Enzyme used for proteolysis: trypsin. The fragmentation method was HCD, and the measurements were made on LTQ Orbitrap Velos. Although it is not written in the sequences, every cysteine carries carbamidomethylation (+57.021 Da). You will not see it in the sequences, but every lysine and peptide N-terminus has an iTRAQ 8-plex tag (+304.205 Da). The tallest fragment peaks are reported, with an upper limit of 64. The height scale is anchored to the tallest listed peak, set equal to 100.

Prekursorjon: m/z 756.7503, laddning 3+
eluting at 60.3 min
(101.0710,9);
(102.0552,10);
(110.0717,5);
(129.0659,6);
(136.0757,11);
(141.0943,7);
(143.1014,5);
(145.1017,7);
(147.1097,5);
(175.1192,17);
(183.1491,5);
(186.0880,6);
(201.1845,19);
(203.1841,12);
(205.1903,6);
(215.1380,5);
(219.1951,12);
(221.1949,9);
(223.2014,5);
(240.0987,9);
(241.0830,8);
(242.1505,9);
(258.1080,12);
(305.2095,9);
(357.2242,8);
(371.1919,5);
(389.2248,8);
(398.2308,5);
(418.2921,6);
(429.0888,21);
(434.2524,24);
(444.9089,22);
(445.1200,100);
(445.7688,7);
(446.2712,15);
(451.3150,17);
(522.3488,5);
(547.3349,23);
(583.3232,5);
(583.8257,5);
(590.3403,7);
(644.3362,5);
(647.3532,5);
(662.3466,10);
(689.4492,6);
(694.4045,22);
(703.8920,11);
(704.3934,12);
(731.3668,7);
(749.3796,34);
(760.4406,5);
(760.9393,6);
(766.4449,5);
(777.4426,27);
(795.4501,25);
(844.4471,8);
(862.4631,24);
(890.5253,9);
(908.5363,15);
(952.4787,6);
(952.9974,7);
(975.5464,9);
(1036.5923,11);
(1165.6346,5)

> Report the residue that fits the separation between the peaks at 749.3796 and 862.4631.
The distance between the peaks is 113.0835, which fits the residue mass of leucine or isoleucine (L/I), 113.0841.

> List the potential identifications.
EIFTLQEQLLSSEATVR - near certain

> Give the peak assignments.
y1 at 175.1192, y4 at 446.2712, y6 at 662.3466, y7 at 749.3796, y8 at 862.4631, y9 at 975.5464, b1 at 434.2524, b2 at 547.3349, b3 at 694.4045, b4 at 795.4501, b5 at 908.5363, b6 at 1036.5923, b7 at 1165.6346, y3-H2O at 357.2242, y6-H2O at 644.3362, y7-H2O at 731.3668, y8-H2O at 844.4471, b4-H2O at 777.4426, b5-H2O at 890.5253, int LQE at 371.1919, Imm-Q at 101.0710, Imm-E at 102.0552, whole tag at 305.2095

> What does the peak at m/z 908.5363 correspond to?
The peak at m/z 908.5363 comes from b5, that is, the first 5 residues (EIFTL), charge 1+.

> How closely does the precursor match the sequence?
The calculated m/z comes out at 756.7511, for an error of -1.1 ppm.

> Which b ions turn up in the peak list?
b1, b2, b3, b4, b5, b6 and b7.